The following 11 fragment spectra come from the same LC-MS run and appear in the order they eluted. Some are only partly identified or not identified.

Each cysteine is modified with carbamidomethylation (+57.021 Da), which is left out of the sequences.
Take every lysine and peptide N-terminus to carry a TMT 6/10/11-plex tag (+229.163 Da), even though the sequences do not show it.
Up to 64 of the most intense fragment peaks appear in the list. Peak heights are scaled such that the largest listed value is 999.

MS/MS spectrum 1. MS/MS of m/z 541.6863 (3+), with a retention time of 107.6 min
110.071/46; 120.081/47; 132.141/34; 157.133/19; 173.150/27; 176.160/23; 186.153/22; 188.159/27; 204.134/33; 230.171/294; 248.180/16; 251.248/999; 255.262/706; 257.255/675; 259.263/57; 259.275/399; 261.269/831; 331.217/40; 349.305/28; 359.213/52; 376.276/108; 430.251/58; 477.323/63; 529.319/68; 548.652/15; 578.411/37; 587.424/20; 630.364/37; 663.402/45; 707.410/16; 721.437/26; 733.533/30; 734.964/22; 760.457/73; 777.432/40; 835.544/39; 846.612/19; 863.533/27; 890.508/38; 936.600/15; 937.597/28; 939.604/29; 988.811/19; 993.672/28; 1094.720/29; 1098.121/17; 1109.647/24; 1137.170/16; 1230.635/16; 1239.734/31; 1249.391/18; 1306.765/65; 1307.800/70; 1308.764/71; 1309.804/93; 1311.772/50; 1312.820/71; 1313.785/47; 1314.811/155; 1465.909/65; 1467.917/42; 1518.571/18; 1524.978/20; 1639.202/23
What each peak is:
  120.081 F immonium
  230.171 intact tag
  331.217 a1
  359.213 b1
  376.276 y1
  430.251 b2
  529.319 b3
  630.364 b4
  733.533 y2
  777.432 b5
  846.612 y3
  890.508 b6
  993.672 y4
  1094.720 y5
Proposed sequence: EAVTFLKK
Confidence: fairly confident, 90%
Not ruled out: none
Theoretical neutral mass: 1622.0376 Da; Mass error: -0.3 ppm; Species: Mytilus galloprovincialis

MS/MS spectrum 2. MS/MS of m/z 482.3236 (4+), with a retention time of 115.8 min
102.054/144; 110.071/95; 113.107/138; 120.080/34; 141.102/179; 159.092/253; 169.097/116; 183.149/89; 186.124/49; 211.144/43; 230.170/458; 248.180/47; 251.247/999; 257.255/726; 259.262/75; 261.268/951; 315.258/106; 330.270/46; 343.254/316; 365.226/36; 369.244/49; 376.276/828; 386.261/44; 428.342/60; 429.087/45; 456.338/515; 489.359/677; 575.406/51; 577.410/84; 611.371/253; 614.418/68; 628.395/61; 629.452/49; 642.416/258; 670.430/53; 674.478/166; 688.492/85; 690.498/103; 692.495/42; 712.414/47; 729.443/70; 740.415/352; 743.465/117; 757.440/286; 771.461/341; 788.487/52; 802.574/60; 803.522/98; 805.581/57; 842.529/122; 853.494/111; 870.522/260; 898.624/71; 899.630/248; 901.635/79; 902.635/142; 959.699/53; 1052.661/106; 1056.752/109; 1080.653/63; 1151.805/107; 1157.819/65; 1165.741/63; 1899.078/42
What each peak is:
  102.054 E immonium
  230.170 intact tag
  376.276 y1
  611.371 b3-NH3
  628.395 b3
  729.443 a4
  740.415 b4-NH3
  757.440 b4
  842.529 a5
  853.494 b5-NH3
  870.522 b5
  959.699 y4
  1052.661 a7
  1056.752 y5
  1080.653 b7
Proposed sequence: RLEELPLLKK
Confidence: confident, 98%
Not ruled out: none
Theoretical neutral mass: 1925.2646 Da; Mass error: +0.4 ppm; Species: Mytilus galloprovincialis

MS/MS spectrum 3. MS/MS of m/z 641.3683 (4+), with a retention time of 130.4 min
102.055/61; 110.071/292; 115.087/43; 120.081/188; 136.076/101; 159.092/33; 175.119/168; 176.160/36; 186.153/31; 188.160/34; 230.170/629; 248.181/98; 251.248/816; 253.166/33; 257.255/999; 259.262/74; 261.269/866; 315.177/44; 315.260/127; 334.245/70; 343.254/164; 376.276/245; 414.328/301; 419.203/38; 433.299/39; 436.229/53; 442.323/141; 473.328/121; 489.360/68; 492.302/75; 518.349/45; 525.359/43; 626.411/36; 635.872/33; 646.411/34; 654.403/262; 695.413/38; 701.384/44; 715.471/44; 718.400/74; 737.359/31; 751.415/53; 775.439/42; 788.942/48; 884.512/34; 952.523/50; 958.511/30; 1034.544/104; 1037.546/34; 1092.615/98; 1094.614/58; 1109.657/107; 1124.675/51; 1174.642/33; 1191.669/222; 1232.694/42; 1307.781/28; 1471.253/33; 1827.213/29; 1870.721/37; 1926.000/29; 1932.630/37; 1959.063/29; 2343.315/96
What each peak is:
  102.055 E immonium
  120.081 F immonium
  175.119 y1
  230.170 intact tag
  315.260 a1
  343.254 b1
  414.328 a2
  419.203 y3-NH3
  436.229 y3
  442.323 b2
  525.359 b3-CH4SO
  654.403 b4-CH4SO
  695.413 y10 2+
  718.400 b4
  737.359 y6
  1094.614 y7
  1109.657 b8-CH4SO
  1174.642 y8-NH3
  1191.669 y8
  1307.781 b10-CH4SO
Proposed sequence: IVM[Oxidation]ELRADVVPKTAENFR
Confidence: confident, 99%
Not ruled out: none
Theoretical neutral mass: 2561.4405 Da; Mass error: +1.4 ppm; Species: Mytilus galloprovincialis

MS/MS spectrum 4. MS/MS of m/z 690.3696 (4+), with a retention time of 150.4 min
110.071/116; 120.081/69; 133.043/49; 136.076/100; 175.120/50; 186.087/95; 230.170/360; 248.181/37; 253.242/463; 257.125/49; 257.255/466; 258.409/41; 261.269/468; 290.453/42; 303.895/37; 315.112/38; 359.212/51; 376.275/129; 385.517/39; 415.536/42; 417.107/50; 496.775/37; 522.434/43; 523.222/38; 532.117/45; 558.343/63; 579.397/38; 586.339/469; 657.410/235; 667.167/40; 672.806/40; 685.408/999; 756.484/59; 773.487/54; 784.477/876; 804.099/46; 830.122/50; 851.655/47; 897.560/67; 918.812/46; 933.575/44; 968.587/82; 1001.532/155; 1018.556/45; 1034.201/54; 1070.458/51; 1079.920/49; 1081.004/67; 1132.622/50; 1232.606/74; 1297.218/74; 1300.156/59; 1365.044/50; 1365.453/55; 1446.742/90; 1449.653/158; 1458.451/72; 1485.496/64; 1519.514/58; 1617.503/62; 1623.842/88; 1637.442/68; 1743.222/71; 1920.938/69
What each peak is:
  133.043 C(cam) immonium
  230.170 intact tag
  257.125 internal ANA
  315.112 internal CGP
  359.212 b1
  376.275 y1
  558.343 a4
  586.339 b4
  657.410 a5
  685.408 b5
  756.484 a6
  784.477 b6
  897.560 b7
  1001.532 y6-NH3
  1018.556 y6
Proposed sequence: EIGGVVLANACGPCIGQWDRK
Confidence: fairly confident, 90%
Not ruled out: none
Theoretical neutral mass: 2757.4460 Da; Mass error: +1.2 ppm; Species: Mytilus galloprovincialis

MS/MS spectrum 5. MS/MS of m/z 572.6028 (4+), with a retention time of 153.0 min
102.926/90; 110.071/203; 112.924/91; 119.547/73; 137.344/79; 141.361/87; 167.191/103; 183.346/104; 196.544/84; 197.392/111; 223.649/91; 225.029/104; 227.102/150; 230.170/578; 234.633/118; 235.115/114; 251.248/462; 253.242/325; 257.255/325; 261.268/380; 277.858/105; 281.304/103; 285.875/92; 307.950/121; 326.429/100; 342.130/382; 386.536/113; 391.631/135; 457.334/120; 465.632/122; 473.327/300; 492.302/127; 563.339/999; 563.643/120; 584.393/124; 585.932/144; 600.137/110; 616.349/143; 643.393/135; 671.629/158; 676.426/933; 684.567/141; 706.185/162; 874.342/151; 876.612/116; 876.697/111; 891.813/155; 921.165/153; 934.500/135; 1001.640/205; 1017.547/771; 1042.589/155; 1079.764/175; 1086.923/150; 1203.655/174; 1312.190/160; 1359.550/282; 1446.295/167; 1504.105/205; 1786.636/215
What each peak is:
  230.170 intact tag
  342.130 internal PED
  473.327 y2
  492.302 b2
  563.339 b3
  676.426 b4
  1017.547 b7
Proposed sequence: VYALPEDIVEVKPK
Confidence: fairly confident, 90%
Not ruled out: none
Theoretical neutral mass: 2286.3808 Da; Mass error: +0.6 ppm; Species: Mytilus galloprovincialis

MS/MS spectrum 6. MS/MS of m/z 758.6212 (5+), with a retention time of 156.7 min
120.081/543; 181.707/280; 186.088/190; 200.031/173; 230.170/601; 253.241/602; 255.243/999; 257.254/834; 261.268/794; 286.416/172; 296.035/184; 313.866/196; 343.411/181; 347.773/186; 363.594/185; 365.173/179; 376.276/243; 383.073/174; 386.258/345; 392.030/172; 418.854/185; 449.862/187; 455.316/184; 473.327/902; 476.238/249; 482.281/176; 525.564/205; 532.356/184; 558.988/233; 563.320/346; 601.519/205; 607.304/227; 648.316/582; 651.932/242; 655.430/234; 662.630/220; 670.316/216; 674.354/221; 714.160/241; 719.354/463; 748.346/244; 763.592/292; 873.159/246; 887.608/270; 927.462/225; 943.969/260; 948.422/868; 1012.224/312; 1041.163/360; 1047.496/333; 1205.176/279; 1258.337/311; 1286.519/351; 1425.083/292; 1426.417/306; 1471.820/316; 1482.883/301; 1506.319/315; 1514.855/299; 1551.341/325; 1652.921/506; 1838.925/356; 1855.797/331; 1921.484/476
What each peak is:
  120.081 F immonium
  230.170 intact tag
  376.276 y1
  455.316 y2-H2O
  473.327 y2
  476.238 b2
  648.316 b4
  719.354 b5
  948.422 b7
  1047.496 b8
Proposed sequence: MDATANDVPKPYEVQGFPTIYYKPK
Confidence: fairly confident, 90%
Not ruled out: none
Theoretical neutral mass: 3788.0670 Da; Mass error: +0.7 ppm; Species: Mytilus galloprovincialis

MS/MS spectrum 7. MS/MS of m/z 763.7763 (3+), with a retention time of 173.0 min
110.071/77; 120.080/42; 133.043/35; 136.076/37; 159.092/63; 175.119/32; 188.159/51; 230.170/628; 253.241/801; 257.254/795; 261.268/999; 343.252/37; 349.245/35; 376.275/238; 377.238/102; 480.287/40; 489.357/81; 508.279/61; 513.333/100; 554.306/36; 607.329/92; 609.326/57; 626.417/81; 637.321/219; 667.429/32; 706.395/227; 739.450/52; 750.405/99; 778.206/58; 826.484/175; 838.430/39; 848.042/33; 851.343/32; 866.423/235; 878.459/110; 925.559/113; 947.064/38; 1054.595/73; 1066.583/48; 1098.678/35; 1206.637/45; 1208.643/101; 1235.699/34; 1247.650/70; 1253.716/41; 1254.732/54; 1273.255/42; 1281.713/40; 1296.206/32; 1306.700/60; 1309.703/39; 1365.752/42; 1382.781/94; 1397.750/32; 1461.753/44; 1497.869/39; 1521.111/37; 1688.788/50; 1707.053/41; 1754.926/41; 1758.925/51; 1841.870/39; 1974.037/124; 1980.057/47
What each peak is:
  120.080 F immonium
  136.076 Y immonium
  230.170 intact tag
  349.245 a1
  376.275 y1
  377.238 b1
  480.287 a2
  489.357 y2
  508.279 b2
  609.326 a3
  637.321 b3
  739.450 y4
  750.405 b4
  826.484 y5
  878.459 b5
  925.559 y6
  1054.595 y7
Proposed sequence: FMEIQKEVSSYLK
Confidence: confident, 99%
Not ruled out: none
Theoretical neutral mass: 2288.3059 Da; Mass error: +0.5 ppm

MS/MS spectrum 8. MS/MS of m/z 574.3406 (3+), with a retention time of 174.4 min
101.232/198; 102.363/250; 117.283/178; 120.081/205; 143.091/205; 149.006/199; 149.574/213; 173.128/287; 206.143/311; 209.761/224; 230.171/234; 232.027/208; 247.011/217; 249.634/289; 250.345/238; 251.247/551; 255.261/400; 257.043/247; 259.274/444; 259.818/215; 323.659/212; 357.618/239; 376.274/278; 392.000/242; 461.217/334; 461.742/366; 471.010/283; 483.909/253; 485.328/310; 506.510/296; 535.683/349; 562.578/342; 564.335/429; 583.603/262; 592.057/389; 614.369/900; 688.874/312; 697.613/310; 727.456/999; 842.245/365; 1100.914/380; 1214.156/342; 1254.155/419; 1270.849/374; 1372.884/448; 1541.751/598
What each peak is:
  230.171 intact tag
  376.274 y1
  485.328 b3
  564.335 y3
  614.369 b4
  727.456 b5
Proposed sequence: ALAELIGPYGMK
Confidence: fairly confident, 90%
Not ruled out: none
Theoretical neutral mass: 1719.9999 Da; Mass error: +0.0 ppm

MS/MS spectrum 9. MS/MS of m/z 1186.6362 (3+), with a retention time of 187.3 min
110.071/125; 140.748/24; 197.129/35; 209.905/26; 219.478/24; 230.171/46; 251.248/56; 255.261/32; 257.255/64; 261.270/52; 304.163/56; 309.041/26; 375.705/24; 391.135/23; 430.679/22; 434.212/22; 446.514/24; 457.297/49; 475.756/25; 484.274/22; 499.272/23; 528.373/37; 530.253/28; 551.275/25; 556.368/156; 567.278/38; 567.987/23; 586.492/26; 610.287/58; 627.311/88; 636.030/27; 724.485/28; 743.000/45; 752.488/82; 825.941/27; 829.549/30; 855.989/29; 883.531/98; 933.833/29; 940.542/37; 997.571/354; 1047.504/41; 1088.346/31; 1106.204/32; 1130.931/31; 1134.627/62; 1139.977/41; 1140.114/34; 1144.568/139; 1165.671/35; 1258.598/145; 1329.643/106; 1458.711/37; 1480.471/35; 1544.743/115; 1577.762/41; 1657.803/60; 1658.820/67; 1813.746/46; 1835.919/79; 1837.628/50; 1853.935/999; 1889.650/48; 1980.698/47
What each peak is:
  110.071 H immonium
  197.129 internal VP
  230.171 intact tag
  304.163 y2
  457.297 b2
  528.373 a3
  530.253 y4
  556.368 b3
  610.287 y5-NH3
  627.311 y5
  752.488 b5
  883.531 b6
  940.542 b7
  997.571 b8
  1047.504 y9
  1134.627 b9
  1144.568 y10
  1258.598 y11
  1329.643 y12
  1544.743 y14
  1657.803 y15
  1658.820 y15 isotope
  1835.919 y17-H2O
  1853.935 y17
Proposed sequence: LNVPVMGGHSGVTIIPVISQANPSVSFPPEER
Confidence: confident, 99%
Not ruled out: none
Theoretical neutral mass: 3556.8915 Da; Mass error: -1.3 ppm; Species: Mytilus galloprovincialis

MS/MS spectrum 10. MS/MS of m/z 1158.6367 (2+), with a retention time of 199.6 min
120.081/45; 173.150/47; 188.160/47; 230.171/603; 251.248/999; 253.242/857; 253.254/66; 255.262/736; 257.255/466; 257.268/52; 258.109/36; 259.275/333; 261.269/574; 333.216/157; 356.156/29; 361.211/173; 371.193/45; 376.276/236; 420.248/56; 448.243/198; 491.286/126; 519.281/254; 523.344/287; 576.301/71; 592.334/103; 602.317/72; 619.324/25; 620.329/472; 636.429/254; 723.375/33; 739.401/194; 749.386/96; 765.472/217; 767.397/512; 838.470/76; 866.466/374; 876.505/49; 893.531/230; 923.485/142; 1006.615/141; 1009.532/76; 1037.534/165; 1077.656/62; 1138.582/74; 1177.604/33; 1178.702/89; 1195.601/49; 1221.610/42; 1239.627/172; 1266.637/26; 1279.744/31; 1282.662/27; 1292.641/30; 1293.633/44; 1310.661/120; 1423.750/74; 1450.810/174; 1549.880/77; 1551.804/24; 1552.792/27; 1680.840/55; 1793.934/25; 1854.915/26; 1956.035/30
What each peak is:
  120.081 F immonium
  230.171 intact tag
  258.109 internal QE
  333.216 a1
  361.211 b1
  371.193 internal IQE
  376.276 y1
  420.248 a2
  448.243 b2
  491.286 a3
  519.281 b3
  523.344 y2
  592.334 a4
  602.317 b4-H2O
  620.329 b4
  636.429 y3
  739.401 a5
  749.386 b5-H2O
  765.472 y4
  767.397 b5
  838.470 a6
  866.466 b6
  876.505 y5-NH3
  893.531 y5
  923.485 b7
  1006.615 y6
  1009.532 a8
  1037.534 b8
  1077.656 y7
  1138.582 b9
  1178.702 y8
  1221.610 b10-H2O
  1239.627 b10
  1279.744 y9
  1282.662 a11
  1292.641 b11-H2O
  1293.633 b11-NH3
  1310.661 b11
  1423.750 b12
  1450.810 y11
  1549.880 y12
  1551.804 b13
  1680.840 b14
  1793.934 b15
Proposed sequence: MSATFVGNTTAIQELFK
Confidence: confident, 99%
Not ruled out: none
Theoretical neutral mass: 2315.2601 Da; Mass error: -0.5 ppm; Species: Mytilus galloprovincialis

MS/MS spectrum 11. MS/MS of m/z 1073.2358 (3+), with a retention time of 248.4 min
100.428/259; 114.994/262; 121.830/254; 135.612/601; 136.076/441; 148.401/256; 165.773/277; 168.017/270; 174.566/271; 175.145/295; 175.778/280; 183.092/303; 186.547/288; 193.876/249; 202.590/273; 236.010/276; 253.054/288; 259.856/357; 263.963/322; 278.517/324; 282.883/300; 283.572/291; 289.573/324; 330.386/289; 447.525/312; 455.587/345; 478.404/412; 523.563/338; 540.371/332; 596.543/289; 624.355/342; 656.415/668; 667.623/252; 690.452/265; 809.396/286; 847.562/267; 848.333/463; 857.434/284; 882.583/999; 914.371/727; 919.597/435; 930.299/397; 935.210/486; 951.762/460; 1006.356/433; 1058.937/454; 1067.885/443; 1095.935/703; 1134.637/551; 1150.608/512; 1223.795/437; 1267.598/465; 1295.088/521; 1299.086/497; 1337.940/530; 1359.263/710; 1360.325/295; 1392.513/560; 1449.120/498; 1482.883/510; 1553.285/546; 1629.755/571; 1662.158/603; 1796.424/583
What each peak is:
  136.076 Y immonium
  656.415 b4
  809.396 y7
  882.583 b6
  1267.598 y11
  1629.755 y15
Proposed sequence: DLVVLLYETSLLASGFSLEEPQSHANR
Confidence: tentative, 60%
Not ruled out: none

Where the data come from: The sample was sourced from Mytilus galloprovincialis. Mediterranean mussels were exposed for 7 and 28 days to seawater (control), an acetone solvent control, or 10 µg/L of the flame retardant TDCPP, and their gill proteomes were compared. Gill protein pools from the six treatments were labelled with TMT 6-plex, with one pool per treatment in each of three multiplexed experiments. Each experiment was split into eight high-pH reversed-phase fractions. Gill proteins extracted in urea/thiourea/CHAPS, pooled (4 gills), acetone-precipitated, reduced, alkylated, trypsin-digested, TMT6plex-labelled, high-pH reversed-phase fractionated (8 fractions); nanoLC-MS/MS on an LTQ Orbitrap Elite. Experimental condition: run type: fraction series; material: gills; mixed conditions: control, solvent control (acetone) and TDCPP 10 µg/L at 7 and 28 days; extract: high pH reversed-phase peptide fraction; fraction: fraction 7. Peptides were produced with trypsin as the protease. Instrument of acquisition: LTQ Orbitrap Elite.